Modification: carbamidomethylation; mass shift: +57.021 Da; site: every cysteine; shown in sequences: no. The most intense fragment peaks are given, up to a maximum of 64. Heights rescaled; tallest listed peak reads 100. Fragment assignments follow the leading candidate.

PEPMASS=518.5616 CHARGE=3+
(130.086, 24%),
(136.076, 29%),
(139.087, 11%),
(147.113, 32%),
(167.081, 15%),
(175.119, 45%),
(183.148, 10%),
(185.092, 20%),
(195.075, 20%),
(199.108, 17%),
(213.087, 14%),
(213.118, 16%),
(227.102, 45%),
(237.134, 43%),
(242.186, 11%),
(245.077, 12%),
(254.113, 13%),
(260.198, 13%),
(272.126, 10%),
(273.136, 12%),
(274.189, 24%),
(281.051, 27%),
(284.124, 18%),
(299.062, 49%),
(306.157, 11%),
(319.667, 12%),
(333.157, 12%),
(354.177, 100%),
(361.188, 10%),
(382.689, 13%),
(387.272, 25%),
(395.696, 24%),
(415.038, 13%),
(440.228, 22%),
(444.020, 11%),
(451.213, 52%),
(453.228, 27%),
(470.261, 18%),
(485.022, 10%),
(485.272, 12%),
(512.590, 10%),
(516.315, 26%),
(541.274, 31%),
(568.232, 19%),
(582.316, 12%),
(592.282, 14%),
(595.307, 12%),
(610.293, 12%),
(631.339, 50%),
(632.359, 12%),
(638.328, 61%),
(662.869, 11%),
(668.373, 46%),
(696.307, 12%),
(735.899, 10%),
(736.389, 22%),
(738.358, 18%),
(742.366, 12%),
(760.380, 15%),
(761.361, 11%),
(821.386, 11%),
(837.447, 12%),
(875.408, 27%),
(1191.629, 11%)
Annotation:
| m/z | ion |
|---|---|
| 175.119 | y1 +R |
| 274.189 | y2 +V |
| 387.272 | y3 +I |
| 516.315 | y4 +E |
| 631.339 | y5 +D |
| 760.380 | y6 +E |
| 875.408 | y7 +D |
| 237.134 | b2 +HV |
| 742.366 | y6-H2O |
| 306.157 | b3-H3PO4 |
| 453.228 | b4-H3PO4 |
| 696.307 | b6-H3PO4 |
Potential peptides:
- HVS(+79.97)FQDEDEIVR	very strong, 99%
Calculated monoisotopic mass: 1552.6559 Da | Precursor mass error: +4.5 ppm | Share of listed intensity explained: 23% | Bond coverage: 8 of 11 | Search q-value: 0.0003 | Residues whose order the peaks leave open: H1-V2, S3-Q5

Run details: Taxon: Mus musculus. Recorded for this sample: strain: C57; material: sensorimotor cortex homogenate; treatment: monomeric alpha-synuclein (control); time: 3 months post-injection; extract: phosphopeptide enrichment (PolyMAC). Proteolytic enzyme: trypsin. These are HCD spectra acquired on Orbitrap Fusion Lumos.